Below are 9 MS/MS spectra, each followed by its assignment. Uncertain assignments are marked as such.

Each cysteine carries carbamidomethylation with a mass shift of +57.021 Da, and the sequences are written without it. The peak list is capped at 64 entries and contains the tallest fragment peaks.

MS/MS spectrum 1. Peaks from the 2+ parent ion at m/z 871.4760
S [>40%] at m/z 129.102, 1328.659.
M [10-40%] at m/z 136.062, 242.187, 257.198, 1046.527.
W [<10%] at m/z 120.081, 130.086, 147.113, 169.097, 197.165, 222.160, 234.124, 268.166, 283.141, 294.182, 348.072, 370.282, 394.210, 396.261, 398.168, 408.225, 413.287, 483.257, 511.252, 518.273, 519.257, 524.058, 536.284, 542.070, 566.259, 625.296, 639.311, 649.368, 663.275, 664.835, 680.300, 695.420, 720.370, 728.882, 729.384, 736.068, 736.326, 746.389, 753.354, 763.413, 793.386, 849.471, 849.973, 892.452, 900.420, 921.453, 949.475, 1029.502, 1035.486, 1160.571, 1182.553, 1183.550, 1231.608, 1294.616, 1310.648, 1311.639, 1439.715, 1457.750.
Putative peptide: [+42.0106]-LKKPANPGENIQNFK via the M+2 peak
Probability: 99%
Stretches of unproven order: L1-K2
Marked peaks: imm. F at 120.081, y1-18 at 129.102, y1-17 at 130.086, y1 at 147.113, int PAN at 283.141, y2 at 294.182, int NPGE at 398.168, y3 at 408.225, int PGENI at 511.252, y4-18 at 518.273, y4-17 at 519.257, y4 at 536.284, int PANPGE at 566.259, int PGENIQ at 639.311, y5 at 649.368, y12^2 at 664.835, y13-17^2 at 720.370, y13^2 at 728.882, y13^2 M+1 at 729.384, y6-17 at 746.389, y6 at 763.413, y7 at 892.452, y8 at 949.475, y9-17 at 1029.502, y9 at 1046.527, y10 at 1160.571, y11 at 1231.608, y12-18 at 1310.648, y12-17 at 1311.639, y12 at 1328.659

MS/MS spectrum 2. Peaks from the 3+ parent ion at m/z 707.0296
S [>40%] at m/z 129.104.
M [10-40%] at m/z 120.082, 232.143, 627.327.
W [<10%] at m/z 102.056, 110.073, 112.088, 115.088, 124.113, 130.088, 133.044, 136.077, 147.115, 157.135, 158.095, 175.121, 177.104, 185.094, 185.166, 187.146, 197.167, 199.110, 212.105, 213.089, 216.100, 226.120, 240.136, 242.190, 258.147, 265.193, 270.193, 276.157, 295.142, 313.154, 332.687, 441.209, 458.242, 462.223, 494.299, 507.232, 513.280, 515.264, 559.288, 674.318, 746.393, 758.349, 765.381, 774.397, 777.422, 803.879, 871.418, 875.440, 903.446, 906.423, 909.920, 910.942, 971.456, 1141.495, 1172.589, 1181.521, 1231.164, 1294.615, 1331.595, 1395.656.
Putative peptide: unknown

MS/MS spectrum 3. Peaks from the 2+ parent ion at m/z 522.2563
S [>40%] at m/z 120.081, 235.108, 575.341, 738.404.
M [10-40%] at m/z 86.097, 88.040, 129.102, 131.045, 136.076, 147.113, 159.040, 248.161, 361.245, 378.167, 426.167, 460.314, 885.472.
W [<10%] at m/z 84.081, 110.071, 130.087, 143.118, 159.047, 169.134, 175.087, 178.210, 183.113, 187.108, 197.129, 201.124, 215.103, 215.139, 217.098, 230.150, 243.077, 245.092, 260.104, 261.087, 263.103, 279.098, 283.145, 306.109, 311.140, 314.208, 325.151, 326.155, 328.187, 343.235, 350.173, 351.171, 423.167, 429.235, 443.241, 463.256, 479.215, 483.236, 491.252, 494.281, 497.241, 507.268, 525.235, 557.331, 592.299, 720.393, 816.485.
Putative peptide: none found

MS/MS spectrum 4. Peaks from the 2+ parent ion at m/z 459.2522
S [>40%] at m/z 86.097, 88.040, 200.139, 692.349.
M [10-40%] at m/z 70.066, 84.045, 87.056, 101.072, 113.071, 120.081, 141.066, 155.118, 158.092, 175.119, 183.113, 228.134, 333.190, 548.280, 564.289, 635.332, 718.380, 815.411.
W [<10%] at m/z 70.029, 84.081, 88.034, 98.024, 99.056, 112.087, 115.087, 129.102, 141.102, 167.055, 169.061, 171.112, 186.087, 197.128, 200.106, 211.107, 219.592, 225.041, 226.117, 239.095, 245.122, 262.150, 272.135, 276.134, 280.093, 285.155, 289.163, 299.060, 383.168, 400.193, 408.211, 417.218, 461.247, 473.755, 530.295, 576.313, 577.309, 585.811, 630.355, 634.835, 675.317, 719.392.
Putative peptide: [+42.0106]-RGLSQASR via the M+1 peak
Probability: 99%
Stretches of unproven order: G2-L3
Marked peaks: imm. Q-17 at 84.045, imm. L/I at 86.097, imm. Q at 101.072, imm. R-17 at 112.087, y1-17 at 158.092, y1 at 175.119, y2-17 at 245.122, y2 at 262.150, y3 at 333.190, y4 at 461.247, y5 at 548.280, y7 at 718.380, y7 M+1 at 719.392

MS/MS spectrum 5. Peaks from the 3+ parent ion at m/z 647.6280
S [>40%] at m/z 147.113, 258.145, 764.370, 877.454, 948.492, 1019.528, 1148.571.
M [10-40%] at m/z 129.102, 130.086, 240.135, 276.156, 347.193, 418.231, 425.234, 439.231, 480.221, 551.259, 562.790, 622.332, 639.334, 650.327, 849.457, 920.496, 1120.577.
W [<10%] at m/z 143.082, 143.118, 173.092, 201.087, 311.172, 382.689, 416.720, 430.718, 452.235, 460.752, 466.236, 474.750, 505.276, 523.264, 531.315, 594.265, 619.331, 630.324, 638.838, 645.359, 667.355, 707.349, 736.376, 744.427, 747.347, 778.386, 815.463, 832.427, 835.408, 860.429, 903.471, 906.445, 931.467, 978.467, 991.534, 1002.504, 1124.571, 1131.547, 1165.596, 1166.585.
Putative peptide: unidentified

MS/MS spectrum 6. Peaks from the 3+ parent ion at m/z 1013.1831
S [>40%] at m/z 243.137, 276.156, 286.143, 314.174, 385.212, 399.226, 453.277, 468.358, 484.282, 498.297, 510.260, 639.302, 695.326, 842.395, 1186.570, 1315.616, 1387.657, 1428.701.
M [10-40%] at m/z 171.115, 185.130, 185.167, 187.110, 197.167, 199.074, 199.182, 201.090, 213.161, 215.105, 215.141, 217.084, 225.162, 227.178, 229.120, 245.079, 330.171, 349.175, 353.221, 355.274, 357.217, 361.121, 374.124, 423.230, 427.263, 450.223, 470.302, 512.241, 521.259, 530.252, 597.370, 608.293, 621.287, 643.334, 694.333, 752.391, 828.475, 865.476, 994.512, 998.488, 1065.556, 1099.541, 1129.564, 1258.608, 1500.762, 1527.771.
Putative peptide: KLLICAEGEDEEIAASELAELIESFKE via the M+1 peak
Probability: 99%
Stretches of unproven order: K1-L3, C5-E7, G8-D10, I13-L18, K26-E27
Marked peaks: b2-17 at 225.162, y2 at 276.156, int EIA at 314.174, int SEL at 330.171, b3 at 355.274, int CAE at 361.121, int EDE at 374.124, int EIAA at 385.212, y3 at 423.230, int LAEL at 427.263, b4 at 468.358, y4 at 510.260, y5-18 at 621.287, y5 at 639.302, b12^2 at 694.333, y6 at 752.391, b7 at 828.475, y7 at 865.476, y8 at 994.512, y9 at 1065.556, b10 at 1129.564, b11 at 1258.608, b12 at 1387.657

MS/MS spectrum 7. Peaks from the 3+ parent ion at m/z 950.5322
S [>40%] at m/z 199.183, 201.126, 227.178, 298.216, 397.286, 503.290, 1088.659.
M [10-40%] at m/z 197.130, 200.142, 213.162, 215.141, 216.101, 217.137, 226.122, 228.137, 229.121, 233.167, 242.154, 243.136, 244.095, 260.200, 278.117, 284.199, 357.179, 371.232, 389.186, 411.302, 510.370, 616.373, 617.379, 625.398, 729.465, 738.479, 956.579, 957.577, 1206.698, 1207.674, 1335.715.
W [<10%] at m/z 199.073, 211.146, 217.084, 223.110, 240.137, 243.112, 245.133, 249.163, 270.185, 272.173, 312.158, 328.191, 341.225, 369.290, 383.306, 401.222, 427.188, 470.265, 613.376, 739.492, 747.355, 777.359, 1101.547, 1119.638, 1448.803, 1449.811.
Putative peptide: unassigned

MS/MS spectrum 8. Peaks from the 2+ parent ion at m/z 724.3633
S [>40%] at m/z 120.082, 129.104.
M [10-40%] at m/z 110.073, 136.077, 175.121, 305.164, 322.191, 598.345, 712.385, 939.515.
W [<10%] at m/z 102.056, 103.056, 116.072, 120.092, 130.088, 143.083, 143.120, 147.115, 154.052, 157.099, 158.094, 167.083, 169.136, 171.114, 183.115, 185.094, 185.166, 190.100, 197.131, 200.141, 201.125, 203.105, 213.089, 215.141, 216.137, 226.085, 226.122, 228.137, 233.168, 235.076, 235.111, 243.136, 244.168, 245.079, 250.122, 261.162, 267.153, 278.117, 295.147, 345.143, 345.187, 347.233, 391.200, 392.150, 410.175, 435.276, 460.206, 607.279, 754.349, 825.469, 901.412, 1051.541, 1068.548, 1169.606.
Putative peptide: EN[+0.9840]YSKFN[+0.9840]KLFR
Probability: 90%
Competing matches: ENYSKFN[+0.9840]KLFR via the M+1 peak (10%)
Deamidation and a 13C precursor both add about 1 Da.
Stretches of unproven order: E1-N2, Y3-K5, F6-K8
Marked peaks (top candidate): a1 at 102.056, imm. F at 120.082, imm. Y at 136.077, y1-17 at 158.094, y1 at 175.121, b2 at 245.079, y2-17 at 305.164, y2 at 322.191, int KFN[+0.9840] at 391.200, y3 at 435.276, y6 at 825.469

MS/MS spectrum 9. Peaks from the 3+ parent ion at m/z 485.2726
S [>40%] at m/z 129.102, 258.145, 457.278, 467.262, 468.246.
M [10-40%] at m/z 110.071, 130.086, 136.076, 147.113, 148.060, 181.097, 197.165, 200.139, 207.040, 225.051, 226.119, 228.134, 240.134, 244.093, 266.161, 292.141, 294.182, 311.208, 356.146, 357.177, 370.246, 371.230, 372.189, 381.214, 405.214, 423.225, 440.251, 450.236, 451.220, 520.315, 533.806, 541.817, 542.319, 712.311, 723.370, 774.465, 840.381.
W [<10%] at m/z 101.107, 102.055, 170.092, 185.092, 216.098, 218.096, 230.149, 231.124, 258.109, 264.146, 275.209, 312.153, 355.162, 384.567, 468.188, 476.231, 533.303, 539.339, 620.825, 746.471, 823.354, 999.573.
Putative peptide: unassigned

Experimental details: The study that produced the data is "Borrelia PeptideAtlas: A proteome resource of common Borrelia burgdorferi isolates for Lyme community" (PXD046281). Source organism: Borreliella burgdorferi. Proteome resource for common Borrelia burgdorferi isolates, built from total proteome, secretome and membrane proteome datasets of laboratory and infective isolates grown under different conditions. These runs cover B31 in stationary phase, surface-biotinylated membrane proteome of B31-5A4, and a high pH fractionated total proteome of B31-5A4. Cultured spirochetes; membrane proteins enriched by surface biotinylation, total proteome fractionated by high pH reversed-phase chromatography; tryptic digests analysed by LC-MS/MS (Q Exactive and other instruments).